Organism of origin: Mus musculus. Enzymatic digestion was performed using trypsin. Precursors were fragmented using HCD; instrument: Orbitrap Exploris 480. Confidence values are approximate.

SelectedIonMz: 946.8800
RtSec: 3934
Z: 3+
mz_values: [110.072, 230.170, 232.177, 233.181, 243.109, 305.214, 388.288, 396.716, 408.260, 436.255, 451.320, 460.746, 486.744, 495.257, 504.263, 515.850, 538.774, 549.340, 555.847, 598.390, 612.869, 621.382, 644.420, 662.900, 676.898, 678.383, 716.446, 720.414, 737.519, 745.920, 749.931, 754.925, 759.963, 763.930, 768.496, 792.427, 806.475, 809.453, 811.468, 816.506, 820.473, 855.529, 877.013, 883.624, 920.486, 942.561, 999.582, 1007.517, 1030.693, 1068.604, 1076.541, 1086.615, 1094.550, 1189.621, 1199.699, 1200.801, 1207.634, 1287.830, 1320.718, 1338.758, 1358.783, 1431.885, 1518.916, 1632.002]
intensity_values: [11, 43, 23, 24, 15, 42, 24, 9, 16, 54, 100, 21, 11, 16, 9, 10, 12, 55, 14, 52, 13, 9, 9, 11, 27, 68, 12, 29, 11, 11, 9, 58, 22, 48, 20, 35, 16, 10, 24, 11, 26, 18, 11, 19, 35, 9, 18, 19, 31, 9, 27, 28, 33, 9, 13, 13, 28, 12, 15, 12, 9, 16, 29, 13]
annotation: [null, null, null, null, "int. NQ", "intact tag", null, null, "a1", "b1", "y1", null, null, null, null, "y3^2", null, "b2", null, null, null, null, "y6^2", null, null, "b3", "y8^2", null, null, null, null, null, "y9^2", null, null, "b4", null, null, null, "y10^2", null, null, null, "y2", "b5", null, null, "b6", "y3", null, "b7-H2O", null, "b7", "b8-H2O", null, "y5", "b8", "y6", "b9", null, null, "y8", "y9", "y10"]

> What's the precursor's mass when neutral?
2837.618 Da, where the mass equals 3 times (m/z − 1.00728).

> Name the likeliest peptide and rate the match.
[TMTpro]-MLENQSSLLSGSSGIFK[TMTpro]K[TMTpro], probability 99%

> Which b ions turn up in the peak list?
b1, b2, b3, b4, b5, b6, b7, b8 and b9.

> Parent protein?
Monocarboxylate transporter 10 (Slc16a10, Q3U9N9), residues 489 to 506.

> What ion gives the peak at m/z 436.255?
The m/z 436.255 peak is b1, meaning the first residue (M), charge 1+.